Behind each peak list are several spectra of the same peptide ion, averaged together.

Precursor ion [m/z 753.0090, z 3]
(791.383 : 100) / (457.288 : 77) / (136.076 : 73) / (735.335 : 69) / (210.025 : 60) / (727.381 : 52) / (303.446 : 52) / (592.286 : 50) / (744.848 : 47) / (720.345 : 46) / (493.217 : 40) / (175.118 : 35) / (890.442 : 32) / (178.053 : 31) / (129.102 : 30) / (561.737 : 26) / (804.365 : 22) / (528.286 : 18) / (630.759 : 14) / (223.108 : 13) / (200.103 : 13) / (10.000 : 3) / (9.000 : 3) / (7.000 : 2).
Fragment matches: 136.08 = imm(Y), 175.12 = y1, 200.10 = int AQ, 493.22 = y4, 528.29 = y5-CH4SO, 561.74 = b9²⁺, 592.29 = y5, 720.35 = y6, 727.38 = y7-CH4SO, 791.38 = y7, 804.37 = b6, 890.44 = y8
Call: YRTYGYM(+15.99)NGSSAVAQVNM(+15.99)GR
Confidence: fairly high, 90%
PTMs: oxidation on M7 and oxidation on M18

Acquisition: The biological material was derived from Escherichia coli. Fragmentation technique: HCD.